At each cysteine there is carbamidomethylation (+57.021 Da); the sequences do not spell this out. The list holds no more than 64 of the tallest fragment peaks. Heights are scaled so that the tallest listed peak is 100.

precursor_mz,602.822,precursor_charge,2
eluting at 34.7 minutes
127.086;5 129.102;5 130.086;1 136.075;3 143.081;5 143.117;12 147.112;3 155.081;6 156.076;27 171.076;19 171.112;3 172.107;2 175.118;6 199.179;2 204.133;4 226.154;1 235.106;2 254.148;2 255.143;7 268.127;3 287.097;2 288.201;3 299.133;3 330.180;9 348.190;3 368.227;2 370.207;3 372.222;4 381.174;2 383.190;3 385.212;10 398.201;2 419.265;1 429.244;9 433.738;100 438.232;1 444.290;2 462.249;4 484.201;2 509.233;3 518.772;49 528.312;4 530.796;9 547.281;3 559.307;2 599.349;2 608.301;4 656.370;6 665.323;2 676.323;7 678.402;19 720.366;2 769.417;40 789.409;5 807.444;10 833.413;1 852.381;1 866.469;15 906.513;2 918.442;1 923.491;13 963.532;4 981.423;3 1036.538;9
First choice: SGPGVEPHGVLR (0.90)
Calculated monoisotopic mass: 1203.6360 Da
Explained intensity: 13%
Protein: Filamin-C (Flnc, Q8VHX6)
Position in protein: 1257-1268
Order not fixed by the main ion series: P7-H8, G9-V10
Identified fragments: 175.118 (y1), 288.201 (y2), 299.133 (b4), 370.207 (a5), 398.201 (b5), 444.290 (y4), 509.233 (b6-H2O), 530.796 (y10++), 559.307 (y11++), 678.402 (y6), 807.444 (y7), 906.513 (y8), 963.532 (y9)

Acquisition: Species of origin: Mus musculus. Sample details: strain: C57BL/6J; material: quadriceps muscle; extract: multiplexed kinase inhibitor bead enrichment. Peptides were generated by digestion with trypsin. Mass spectrometer: Q Exactive HF. Fragmentation method: HCD.